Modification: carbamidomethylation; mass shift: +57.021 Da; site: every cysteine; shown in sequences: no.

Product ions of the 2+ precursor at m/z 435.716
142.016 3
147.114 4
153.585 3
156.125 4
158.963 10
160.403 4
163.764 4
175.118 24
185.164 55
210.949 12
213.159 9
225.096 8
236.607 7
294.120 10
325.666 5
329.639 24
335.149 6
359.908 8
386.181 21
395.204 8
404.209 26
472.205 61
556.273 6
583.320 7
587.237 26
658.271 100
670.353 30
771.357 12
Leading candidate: VLADHCR
Probability: 99%
Molecular formula: C35H59N13O11S; Calculated monoisotopic mass: 869.4178 Da; Intensity explained: 70%; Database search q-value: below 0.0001; Organism: Bdellovibrio bacteriovorus; Precursor neutral mass: 869.417 Da
Explained peaks: y1 (175.118), y2 (335.149), y3 (472.205), y4 (587.237), y4(2+) (294.120), y5 (658.271), y5(2+) (329.639), y6 (771.357), y6(2+) (386.181), b2 (213.159), a2 (185.164)

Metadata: Sample details: organism: Bdellovibrio bacteriovorus; material: cells; extract: whole cell extract; method: Q Exactive, HCD, 120 min gradient. Proteins were proteolysed with trypsin. The spectra were recorded with HCD fragmentation.